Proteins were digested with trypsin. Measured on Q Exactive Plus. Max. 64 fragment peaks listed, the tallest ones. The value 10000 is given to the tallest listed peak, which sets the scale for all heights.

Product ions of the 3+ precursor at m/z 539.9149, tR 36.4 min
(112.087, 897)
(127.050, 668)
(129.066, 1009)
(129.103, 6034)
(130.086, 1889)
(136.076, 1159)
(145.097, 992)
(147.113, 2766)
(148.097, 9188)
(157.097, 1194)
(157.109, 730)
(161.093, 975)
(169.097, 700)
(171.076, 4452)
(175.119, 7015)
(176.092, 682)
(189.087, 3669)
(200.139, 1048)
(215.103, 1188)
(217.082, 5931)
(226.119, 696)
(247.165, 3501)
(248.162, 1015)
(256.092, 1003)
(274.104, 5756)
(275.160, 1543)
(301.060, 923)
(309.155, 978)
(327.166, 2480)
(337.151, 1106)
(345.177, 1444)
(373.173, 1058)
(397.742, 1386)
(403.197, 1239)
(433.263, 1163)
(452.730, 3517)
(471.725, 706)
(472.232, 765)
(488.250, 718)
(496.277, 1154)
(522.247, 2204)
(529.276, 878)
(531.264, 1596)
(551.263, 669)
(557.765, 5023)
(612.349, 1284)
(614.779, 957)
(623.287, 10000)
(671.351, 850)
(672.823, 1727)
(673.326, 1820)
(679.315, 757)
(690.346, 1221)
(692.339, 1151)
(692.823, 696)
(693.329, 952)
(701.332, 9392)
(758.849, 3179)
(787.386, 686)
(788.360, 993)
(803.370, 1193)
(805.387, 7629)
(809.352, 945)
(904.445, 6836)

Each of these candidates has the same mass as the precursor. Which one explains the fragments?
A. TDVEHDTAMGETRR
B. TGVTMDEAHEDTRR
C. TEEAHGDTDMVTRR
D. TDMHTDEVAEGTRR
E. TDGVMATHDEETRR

(E)
b and y ion matches: 4 for A, 2 for B, 2 for C, 4 for D and 13 for E.

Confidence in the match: confident, 99%
What each peak is: 175.119: y1+ +R, 805.387: y6+, 403.197: y6++, 471.725: y7++ +H, 522.247: y8++ +T, 557.765: y9++ +A, 623.287: y10++ +M, 672.823: y11++ +V, 701.332: y12++ +G, 758.849: y13++ +D, 217.082: b2+ +TD, 274.104: b3+ +G, 373.173: b4+ +V, 157.109: y1-H2O+, 673.326: y5-NH3+, 788.360: y6-NH3+, 614.779: y10-NH3++, 692.823: y12-NH3++, 256.092: b3-H2O+, 189.087: a2+, 345.177: a4+, 129.103: internal GV-CO, 157.097: internal GV, 112.087: imm(R-NH3), 693.329: y12-NH3++ iso1